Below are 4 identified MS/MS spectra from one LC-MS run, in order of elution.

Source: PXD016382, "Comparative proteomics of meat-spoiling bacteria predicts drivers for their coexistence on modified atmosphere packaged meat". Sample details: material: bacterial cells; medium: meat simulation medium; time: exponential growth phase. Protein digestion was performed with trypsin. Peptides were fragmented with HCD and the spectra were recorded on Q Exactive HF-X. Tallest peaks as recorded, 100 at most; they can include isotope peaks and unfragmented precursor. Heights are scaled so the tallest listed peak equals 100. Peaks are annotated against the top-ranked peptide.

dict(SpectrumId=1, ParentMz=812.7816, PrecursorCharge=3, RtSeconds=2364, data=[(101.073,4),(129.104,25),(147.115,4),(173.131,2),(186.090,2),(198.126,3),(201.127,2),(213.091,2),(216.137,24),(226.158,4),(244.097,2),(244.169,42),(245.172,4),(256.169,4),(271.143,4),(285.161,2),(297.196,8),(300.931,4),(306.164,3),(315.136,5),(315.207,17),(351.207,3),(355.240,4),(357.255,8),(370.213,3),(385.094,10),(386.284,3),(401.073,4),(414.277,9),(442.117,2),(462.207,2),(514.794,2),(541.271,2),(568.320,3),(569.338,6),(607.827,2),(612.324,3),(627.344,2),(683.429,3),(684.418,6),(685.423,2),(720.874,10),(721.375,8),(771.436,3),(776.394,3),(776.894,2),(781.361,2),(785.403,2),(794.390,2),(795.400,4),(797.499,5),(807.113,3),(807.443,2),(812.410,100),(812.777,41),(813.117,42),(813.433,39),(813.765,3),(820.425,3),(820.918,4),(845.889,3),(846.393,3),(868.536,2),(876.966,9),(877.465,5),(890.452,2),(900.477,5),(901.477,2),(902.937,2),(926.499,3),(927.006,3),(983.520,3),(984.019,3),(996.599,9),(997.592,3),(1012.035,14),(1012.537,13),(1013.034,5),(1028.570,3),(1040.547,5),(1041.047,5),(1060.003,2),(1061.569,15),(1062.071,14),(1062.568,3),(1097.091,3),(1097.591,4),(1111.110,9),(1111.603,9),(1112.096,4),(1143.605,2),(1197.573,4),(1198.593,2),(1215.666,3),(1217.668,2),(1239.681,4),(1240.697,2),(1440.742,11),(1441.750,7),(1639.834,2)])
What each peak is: [(147.12, "y1 +K"), (244.17, "y2 +P"), (357.26, "y3 +I"), (569.34, "y5 +PD"), (771.44, "y7 +TT"), (900.48, "y8 +E"), (1028.57, "y9 +K"), (514.79, "y9++"), (1143.61, "y10 +D"), (607.83, "y11++ +A"), (1440.74, "y13 +PE"), (720.87, "y13++"), (1639.83, "y15 +AQ"), (820.43, "y15++"), (876.97, "y16++ +I"), (926.50, "y17++ +V"), (983.52, "y18++ +N"), (1012.04, "y19++ +G"), (1061.57, "y20++ +V"), (1111.11, "y21++ +V"), (216.14, "b2 +SK"), (315.21, "b3 +V"), (414.28, "b4 +V"), (684.42, "b7 +GNV"), (797.50, "b8 +I"), (868.54, "b9 +A"), (996.60, "b10 +Q"), (1040.55, "b20++"), (1097.09, "b21++ +I"), (129.10, "y1-H2O"), (226.16, "y2-H2O"), (776.39, "y14-NH3++"), (198.13, "b2-H2O"), (297.20, "b3-H2O"), (568.32, "b6-NH3"), (386.28, "a4"), (812.78, "parent+++"), (213.09, "internal-PD"), (256.17, "internal-VVG"), (271.14, "internal-VGN"), (370.21, "internal-VVGN"), (541.27, "internal-PEADK"), (101.07, "immonium Q"), (245.17, "y2 isotope"), (685.42, "b7 isotope"), (721.38, "y13++ isotope"), (776.89, "y14-NH3++ isotope"), (813.12, "parent+++ isotope"), (877.47, "y16++ isotope"), (901.48, "y8 isotope"), (927.01, "y17++ isotope"), (984.02, "y18++ isotope"), (1012.54, "y19++ isotope"), (1013.03, "y19++ 2nd isotope"), (1041.05, "b20++ isotope"), (1062.07, "y20++ isotope"), (1062.57, "y20++ 2nd isotope"), (1097.59, "b21++ isotope"), (1111.60, "y21++ isotope"), (1112.10, "y21++ 2nd isotope"), (1441.75, "y13 isotope")]
Top hit: SKVVGNVIAQPEADKETTPDIPK, 99%

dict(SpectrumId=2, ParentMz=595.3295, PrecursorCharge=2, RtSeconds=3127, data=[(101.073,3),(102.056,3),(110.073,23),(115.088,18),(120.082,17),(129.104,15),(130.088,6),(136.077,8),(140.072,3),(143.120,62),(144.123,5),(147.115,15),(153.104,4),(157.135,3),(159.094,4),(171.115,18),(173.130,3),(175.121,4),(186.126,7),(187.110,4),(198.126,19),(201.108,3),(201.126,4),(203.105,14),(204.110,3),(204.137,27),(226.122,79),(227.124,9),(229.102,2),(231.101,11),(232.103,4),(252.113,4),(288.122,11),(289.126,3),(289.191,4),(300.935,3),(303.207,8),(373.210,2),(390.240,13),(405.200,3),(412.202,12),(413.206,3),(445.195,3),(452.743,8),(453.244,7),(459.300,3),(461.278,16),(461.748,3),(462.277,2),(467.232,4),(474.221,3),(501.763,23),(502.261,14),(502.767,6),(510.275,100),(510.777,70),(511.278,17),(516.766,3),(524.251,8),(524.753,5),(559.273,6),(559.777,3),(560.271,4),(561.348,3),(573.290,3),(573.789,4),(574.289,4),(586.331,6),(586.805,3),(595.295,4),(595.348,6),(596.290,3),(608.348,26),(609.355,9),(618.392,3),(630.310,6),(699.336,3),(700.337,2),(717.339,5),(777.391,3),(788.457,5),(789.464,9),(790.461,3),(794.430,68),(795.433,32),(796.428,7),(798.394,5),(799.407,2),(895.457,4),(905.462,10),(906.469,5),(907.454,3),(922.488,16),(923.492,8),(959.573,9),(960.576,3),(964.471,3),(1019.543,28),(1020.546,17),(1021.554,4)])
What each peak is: [(147.12, "y1 +K"), (204.14, "y2 +G"), (303.21, "y3 +V"), (390.24, "y4 +S"), (461.28, "y5 +A"), (608.35, "y6 +F"), (794.43, "y7 +W"), (922.49, "y8 +Q"), (461.75, "y8++"), (1019.54, "y9 +P"), (510.28, "y9++"), (171.12, "b2 +AV"), (129.10, "y1-H2O"), (130.09, "y1-NH3"), (186.13, "y2-H2O"), (187.11, "y2-NH3"), (373.21, "y4-NH3"), (905.46, "y8-NH3"), (452.74, "y8-H2O++"), (501.76, "y9-NH3++"), (153.10, "b2-H2O"), (143.12, "a2"), (198.13, "internal-PQ-CO"), (226.12, "internal-PQ"), (405.20, "internal-WFA"), (412.20, "internal-PQW"), (559.27, "internal-PQWF"), (630.31, "internal-PQWFA"), (101.07, "immonium Q"), (120.08, "immonium F"), (159.09, "immonium W"), (144.12, "a2 isotope"), (227.12, "internal-PQ isotope"), (413.21, "internal-PQW isotope"), (453.24, "y8-H2O++ isotope"), (462.28, "y5 isotope"), (502.26, "y9-NH3++ isotope"), (502.77, "y9-NH3++ 2nd isotope"), (510.78, "y9++ isotope"), (511.28, "y9++ 2nd isotope"), (609.36, "y6 isotope"), (795.43, "y7 isotope"), (906.47, "y8-NH3 isotope"), (923.49, "y8 isotope"), (1020.55, "y9 isotope"), (1021.55, "y9 2nd isotope")]
Top hit: AVPQWFASVGK, 99%

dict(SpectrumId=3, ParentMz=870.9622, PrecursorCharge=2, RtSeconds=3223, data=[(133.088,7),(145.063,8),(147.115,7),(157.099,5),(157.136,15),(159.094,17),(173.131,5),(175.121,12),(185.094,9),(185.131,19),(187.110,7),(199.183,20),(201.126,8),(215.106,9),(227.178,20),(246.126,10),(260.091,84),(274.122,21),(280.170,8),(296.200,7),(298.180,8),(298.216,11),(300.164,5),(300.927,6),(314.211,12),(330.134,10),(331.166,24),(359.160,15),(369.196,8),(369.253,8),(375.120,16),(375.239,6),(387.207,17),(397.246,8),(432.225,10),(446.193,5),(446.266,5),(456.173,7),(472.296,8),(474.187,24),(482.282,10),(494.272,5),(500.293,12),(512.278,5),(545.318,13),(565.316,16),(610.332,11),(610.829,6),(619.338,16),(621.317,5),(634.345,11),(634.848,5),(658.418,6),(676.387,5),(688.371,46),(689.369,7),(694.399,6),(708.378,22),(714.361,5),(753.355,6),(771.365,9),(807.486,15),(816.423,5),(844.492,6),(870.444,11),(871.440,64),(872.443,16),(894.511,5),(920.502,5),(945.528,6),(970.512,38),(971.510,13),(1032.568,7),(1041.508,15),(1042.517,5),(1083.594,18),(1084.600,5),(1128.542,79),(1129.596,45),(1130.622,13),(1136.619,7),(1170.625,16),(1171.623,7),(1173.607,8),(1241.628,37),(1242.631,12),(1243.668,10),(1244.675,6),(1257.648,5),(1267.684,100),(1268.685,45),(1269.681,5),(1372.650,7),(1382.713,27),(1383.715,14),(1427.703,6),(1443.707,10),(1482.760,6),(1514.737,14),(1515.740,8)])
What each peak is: [(147.12, "y1 +K"), (619.34, "y5"), (920.50, "y8 +TSL"), (1257.65, "y11 +SSY"), (1372.65, "y12 +D"), (1443.71, "y13 +A"), (185.13, "b2 +AI"), (298.22, "b3 +I"), (369.25, "b4 +A"), (157.14, "a2")]
Top hit: AIIADSSYTSLLEETK, 90%
Another precursor seems to contribute: SGDVDPSLVYYIQER (2+), giving b2 145.06, y1 175.12, b3 260.09, b4 359.16, y3 432.23, b5 474.19, y5 708.38, b8 771.37, y6 871.44, y7 970.51, y8 1083.59, y9 1170.63, y10 1267.68, y11 1382.71

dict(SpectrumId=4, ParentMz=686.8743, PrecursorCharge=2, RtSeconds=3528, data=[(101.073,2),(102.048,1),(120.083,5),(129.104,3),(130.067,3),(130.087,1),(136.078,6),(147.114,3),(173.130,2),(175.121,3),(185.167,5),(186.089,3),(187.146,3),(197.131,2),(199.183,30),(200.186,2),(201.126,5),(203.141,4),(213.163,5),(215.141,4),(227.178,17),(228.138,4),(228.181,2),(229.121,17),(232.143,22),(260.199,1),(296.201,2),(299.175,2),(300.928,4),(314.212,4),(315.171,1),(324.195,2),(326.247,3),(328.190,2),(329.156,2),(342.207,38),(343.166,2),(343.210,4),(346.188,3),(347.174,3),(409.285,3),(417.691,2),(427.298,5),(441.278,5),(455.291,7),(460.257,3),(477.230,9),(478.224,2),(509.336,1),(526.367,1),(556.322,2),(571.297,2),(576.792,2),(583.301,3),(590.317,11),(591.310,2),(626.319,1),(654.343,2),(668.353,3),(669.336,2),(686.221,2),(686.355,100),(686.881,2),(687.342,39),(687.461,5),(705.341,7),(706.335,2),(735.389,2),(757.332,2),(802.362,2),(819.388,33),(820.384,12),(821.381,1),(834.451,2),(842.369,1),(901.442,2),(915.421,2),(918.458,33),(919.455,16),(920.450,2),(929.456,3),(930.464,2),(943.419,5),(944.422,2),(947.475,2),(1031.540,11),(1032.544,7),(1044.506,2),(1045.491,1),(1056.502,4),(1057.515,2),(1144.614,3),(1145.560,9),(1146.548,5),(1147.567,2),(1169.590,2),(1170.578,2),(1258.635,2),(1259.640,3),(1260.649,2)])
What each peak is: [(175.12, "y1 +R"), (232.14, "y2 +G"), (346.19, "y3 +N"), (477.23, "y4 +M"), (590.32, "y5 +I"), (705.34, "y6 +D"), (819.39, "y7 +N"), (918.46, "y8 +V"), (1031.54, "y9 +L"), (229.12, "b2 +LD"), (342.21, "b3 +L"), (455.29, "b4 +L"), (802.36, "y7-NH3"), (324.20, "b3-H2O"), (201.13, "a2"), (314.21, "a3"), (427.30, "a4"), (185.17, "internal-LV-CO"), (199.18, "internal-LL-CO"), (213.16, "internal-LV"), (227.18, "internal-LL"), (326.25, "internal-LLV"), (343.17, "internal-NDI"), (441.28, "internal-DLLV"), (200.19, "internal-LL-CO isotope"), (228.18, "internal-LL isotope"), (343.21, "b3 isotope"), (919.46, "y8 isotope"), (920.45, "y8 2nd isotope"), (1032.54, "y9 isotope")]
Top hit: LDLLVNDIMNGR, 99%